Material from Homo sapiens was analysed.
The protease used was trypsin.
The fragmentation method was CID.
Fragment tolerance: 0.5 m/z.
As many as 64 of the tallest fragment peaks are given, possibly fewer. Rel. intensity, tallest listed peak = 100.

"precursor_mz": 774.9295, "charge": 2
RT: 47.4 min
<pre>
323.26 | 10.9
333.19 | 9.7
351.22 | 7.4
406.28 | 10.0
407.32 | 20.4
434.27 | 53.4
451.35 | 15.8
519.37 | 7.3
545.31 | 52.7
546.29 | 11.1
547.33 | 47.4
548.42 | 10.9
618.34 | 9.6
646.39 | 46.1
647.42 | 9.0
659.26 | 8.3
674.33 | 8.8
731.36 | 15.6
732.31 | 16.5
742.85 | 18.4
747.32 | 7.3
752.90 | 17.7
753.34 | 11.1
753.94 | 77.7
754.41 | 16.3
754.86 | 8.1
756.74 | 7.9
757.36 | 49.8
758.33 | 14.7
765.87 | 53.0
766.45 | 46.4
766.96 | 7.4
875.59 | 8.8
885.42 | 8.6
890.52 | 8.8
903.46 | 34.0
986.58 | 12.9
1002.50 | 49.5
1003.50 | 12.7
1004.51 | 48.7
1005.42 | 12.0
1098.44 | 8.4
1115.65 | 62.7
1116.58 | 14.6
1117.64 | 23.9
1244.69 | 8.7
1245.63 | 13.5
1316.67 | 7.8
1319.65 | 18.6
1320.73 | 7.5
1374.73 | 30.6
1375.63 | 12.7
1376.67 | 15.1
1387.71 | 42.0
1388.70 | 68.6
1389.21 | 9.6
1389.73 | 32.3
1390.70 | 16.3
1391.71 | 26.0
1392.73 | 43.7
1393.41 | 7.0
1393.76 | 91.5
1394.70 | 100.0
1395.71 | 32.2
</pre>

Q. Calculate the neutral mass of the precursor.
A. 1547.844 Da. Working: subtract the proton mass 1.00728 from the m/z, then multiply by 2.

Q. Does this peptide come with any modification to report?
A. Yes, report a TMTpro tag on the N-terminus.

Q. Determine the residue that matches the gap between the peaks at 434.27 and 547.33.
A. For a gap of 113.06, the match is leucine or isoleucine (L/I), with residue mass 113.08.

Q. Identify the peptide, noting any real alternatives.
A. [TMTpro]-ELVQTEIQER
How sure: very high

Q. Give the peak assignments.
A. a1 (406.28) | b1 (434.27) | a2 (519.37) | y4 (545.31) | y4+i (546.29) | b2 (547.33) | b2+i (548.42) | a3 (618.34) | b3 (646.39) | b3+i (647.42) | y5 (674.33) | b4-NH3 or y6-H2O (757.36) | precursor-H2O^2 (765.87) | b5 (875.59) | y7-H2O (885.42) | y7 (903.46) | b6-H2O (986.58) | y8 (1002.50) | y8+i (1003.50) | b6 (1004.51) | b6+i (1005.42) | y9 (1115.65) | y9+i (1116.58) | b7 (1117.64) | b8 (1245.63) | b9 (1374.73) | b9+i (1375.63)

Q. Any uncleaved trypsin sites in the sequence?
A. No, none.